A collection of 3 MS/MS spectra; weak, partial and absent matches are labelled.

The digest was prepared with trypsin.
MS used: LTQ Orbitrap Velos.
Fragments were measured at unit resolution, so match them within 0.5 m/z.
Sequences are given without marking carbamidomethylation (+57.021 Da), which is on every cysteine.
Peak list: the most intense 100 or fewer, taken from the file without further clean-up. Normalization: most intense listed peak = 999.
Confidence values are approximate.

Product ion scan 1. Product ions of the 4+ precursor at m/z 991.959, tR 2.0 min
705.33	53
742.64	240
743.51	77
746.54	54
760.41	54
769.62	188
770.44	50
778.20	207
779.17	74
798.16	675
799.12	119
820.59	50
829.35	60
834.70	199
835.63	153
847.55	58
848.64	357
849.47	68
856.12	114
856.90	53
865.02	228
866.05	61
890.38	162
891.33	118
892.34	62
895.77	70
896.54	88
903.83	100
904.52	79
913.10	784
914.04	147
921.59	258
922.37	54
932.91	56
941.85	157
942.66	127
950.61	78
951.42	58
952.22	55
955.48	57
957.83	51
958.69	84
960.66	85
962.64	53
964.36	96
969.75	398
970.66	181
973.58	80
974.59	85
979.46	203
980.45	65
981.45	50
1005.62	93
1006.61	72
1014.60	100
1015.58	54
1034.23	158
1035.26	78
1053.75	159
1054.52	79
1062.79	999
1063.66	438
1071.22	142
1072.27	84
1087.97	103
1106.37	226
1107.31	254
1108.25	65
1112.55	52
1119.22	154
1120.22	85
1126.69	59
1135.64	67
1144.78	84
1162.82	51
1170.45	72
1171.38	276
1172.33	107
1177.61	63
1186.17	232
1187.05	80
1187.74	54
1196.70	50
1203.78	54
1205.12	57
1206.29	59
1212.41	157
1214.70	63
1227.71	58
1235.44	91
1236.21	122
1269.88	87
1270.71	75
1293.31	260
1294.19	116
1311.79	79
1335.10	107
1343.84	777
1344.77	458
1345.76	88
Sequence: SVNSM[+15.9949]GLGM[+31.9898]MGGGSLDDALGELETGSADAVVVLENDLHR, probability 0.30; or SVNSM[+15.9949]GLGMM[+31.9898]GGGSLDDALGELETGSADAVVVLENDLHR, probability 0.30; or SVNSMGLGM[+31.9898]M[+15.9949]GGGSLDDALGELETGSADAVVVLENDLHR, probability 0.25; or other, probability 0.15
These differ only in where the modification sits.
Measured neutral mass: 3963.807 Da
Ions assigned for the leading candidate: [(1062.79, "y(20)^2"), (798.16, "y(15)^2"), (969.75, "y(18)^2"), (848.64, "y(16)^2"), (921.59, "b(19)^2"), (1186.17, "b(24)^2"), (1034.23, "y(19)^2"), (1212.41, "y(23)^2"), (1119.22, "y(21)^2"), (1071.22, "b(22)^2"), (896.54, "y(7)"), (1269.88, "y(24)^2"), (1170.45, "b(12)"), (705.33, "b(7)")]

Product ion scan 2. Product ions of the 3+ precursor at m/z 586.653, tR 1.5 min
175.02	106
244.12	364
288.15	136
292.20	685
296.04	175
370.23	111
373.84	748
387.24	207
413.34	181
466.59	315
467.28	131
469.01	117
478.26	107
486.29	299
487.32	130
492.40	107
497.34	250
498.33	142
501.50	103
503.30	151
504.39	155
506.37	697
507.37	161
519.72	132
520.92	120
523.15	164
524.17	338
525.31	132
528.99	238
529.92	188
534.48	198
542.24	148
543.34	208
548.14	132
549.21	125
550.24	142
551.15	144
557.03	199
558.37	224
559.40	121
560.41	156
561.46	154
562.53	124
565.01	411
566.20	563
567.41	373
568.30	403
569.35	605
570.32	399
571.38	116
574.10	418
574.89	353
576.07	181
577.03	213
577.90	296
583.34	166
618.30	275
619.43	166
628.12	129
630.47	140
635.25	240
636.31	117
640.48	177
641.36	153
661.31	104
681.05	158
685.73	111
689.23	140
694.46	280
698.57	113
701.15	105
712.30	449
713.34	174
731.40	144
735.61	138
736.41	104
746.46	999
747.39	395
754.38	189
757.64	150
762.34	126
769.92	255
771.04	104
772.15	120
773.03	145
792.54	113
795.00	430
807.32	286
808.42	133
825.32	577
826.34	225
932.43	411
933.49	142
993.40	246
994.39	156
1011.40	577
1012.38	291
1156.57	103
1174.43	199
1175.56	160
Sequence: FATGTYALWYPVVLR via the M+1 peak, probability 0.99
Bonds covered: 10 of 14
Measured neutral mass: 1756.937 Da (M+1 peak)
Residues the ladder does not order: F1-A2, T3-T5, Y6-A7
Ions assigned: [(746.46, "y(6)"), (373.84, "y(6)^2"), (506.37, "b(9)^2"), (292.20, "a(3) or y(5)^2"), (1011.40, "b(9)"), (825.32, "b(8)"), (712.30, "b(7)"), (932.43, "y(7)"), (747.39, "y(6) isotope"), (466.59, "y(7)^2"), (486.29, "y(4)"), (1012.38, "b(9) isotope"), (807.32, "b(8)-H2O"), (769.92, "y(13)^2"), (993.40, "b(9)-H2O"), (826.34, "b(8) isotope"), (387.24, "y(3)"), (1174.43, "b(10)"), (413.34, "b(8)^2"), (640.48, "y(10)^2"), (713.34, "b(7) isotope"), (583.34, "y(5)"), (523.15, "y(8)^2"), (1175.56, "b(10) isotope"), (994.39, "b(9)-H2O isotope"), (933.49, "y(7) isotope"), (735.61, "b(13)^2"), (288.15, "y(2)"), (808.42, "b(8)-H2O isotope"), (487.32, "y(4) isotope"), (685.73, "b(12)^2"), (370.23, "y(3)-NH3"), (478.26, "b(5)"), (175.02, "y(1)")]

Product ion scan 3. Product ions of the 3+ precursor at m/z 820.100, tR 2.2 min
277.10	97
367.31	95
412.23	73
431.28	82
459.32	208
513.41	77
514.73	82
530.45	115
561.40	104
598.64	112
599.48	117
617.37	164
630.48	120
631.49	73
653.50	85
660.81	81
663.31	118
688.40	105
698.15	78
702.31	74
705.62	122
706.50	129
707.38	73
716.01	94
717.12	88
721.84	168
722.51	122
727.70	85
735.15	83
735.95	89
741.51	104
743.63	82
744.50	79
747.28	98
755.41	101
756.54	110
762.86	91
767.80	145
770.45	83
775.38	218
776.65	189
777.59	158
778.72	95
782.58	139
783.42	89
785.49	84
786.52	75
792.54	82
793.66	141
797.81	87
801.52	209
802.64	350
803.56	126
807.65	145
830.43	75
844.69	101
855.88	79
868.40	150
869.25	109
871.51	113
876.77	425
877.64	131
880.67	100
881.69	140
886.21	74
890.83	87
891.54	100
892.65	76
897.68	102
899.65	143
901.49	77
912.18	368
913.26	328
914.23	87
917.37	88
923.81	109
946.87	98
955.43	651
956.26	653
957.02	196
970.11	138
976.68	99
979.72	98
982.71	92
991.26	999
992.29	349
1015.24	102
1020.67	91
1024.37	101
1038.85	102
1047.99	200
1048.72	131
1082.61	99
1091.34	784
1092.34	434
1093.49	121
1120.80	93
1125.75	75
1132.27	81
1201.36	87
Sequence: LYSIASAQAEVESEVHITVGVVR via the M+1 peak, probability 0.45; or LYSIASAQ[+0.9840]AEVESEVHITVGVVR, probability 0.40; or other, probability 0.15
Measured neutral mass: 2457.278 Da (M+1 peak)
Ions assigned for the leading candidate: [(991.26, "y(19)^2"), (1091.34, "y(21)^2"), (955.43, "y(18)^2"), (876.77, "y(16)^2"), (912.18, "y(17)^2"), (617.37, "b(6)-H2O"), (706.50, "b(7)"), (630.48, "y(6)"), (598.64, "y(11)^2"), (688.40, "b(7)-H2O"), (880.67, "y(8)"), (979.72, "y(9)"), (277.10, "b(2)"), (743.63, "y(7)"), (412.23, "y(4)-H2O"), (707.38, "b(7) isotope")]